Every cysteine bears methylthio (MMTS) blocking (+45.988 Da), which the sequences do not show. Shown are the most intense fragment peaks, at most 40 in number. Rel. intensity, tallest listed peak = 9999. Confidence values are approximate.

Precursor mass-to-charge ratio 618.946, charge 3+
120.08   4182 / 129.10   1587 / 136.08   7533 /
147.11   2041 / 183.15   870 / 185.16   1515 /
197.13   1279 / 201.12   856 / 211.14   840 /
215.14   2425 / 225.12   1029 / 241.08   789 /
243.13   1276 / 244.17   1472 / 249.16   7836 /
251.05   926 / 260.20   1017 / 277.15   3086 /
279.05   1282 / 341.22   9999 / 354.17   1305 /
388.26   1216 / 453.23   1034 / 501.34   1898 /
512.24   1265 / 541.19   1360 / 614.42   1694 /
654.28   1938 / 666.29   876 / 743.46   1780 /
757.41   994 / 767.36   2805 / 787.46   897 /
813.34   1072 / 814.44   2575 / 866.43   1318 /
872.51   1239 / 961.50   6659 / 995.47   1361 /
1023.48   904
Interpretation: VDMTCEEEEELLQLK [0.90]
Elemental formula: C76H127N17O30S3 | Explained intensity: 14% | Protein match: Peptidyl-prolyl cis-trans isomerase FKBP8 (Fkbp8, Q3B7U9) | Location: 248-262 | Residues whose order the peaks leave open: V1-E8
Annotation:
147.11 → y(1)
260.20 → y(2)
388.26 → y(3)
501.34 → y(4)
614.42 → y(5)
743.46 → y(6)
872.51 → y(7)
129.10 → y(1)-H2O

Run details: The analysed material came from Rattus norvegicus. The sample: strain: BXH6 recombinant inbred; material: liver; genotype: wild type. Protease for the digest: trypsin. Fragmentation by HCD; spectra measured on Orbitrap Exploris 480.